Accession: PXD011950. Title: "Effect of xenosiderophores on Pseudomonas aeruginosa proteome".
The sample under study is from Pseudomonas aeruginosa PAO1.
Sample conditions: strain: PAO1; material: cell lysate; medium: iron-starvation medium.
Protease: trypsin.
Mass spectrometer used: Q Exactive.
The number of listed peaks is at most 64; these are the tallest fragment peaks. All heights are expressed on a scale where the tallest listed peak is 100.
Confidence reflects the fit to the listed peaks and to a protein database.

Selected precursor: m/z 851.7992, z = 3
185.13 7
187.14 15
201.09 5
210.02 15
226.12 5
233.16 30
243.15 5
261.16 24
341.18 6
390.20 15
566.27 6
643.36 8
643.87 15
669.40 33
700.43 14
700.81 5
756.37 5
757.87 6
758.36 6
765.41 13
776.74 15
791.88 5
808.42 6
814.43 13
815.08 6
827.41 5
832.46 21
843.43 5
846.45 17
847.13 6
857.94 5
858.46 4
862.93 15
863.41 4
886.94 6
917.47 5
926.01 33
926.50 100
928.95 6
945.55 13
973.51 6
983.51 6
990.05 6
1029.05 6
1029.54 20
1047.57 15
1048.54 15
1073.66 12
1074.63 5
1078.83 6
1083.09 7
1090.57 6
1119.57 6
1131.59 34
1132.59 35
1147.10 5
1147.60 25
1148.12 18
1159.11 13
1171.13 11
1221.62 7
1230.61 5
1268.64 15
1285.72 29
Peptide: IFEANKPMLSHPDKIYPGQVLR, 0.90
Mods: none; Elemental formula: C117H185N31O31S; Organism: Pseudomonas aeruginosa; Observed mass: 2552.376 Da
Ion assignments: 233.16 = a_2, 243.15 = b_2-18, 261.16 = b_2, 341.18 = internal-PDK, 390.20 = b_3, 566.27 = internal-PMLSH, 643.36 = y_11(2+), 669.40 = y_6, 832.46 = y_7, 926.01 = y_16(2+), 945.55 = y_8, 990.05 = y_17(2+), 1073.66 = y_9, 1131.59 = b_10, 1132.59 = b_10 M+1, 1147.10 = y_20(2+), 1268.64 = b_11, 1285.72 = y_11